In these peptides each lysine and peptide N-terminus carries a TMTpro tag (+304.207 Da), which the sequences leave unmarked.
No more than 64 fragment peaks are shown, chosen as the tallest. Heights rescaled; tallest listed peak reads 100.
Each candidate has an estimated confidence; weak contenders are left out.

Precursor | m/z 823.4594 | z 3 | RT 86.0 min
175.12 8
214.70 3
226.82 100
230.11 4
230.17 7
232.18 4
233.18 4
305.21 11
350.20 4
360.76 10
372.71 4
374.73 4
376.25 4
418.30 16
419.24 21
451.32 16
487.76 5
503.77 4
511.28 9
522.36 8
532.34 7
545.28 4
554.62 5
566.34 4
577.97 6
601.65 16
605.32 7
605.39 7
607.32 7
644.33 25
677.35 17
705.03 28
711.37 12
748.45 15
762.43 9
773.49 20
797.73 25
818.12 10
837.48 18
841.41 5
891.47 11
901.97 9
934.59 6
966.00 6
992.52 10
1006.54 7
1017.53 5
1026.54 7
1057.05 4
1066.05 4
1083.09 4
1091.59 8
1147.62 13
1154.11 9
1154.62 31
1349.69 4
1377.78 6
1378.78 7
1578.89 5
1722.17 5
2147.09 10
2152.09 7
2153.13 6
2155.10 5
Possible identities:
1. LNTEETVQEWVDKIR: 99%
PTMs: only the fixed ones
Formula: C97[13C]14H180N24[15N]4O34
Monoisotopic mass: 2467.3568 Da
Share of listed intensity explained: 18%
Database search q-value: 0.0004
Observed mass: 2467.356 Da
Order not fixed by the main ion series: T3-E4, Q8-W10, V11-D12, K13-I14
Peak labels: 175.12: y1 | 305.21: tag ion | 360.76: y3^2 | 418.30: b1 | 532.34: b2 | 605.39: a3 | 762.43: b4 | 891.47: b5 | 934.59: y5 | 992.52: b6 | 1017.53: y14-17^2 | 1091.59: b7 | 1377.78: y8 | 1378.78: y8+i

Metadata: The peptides come from proteins digested with trypsin. Acquired on Orbitrap Fusion Lumos.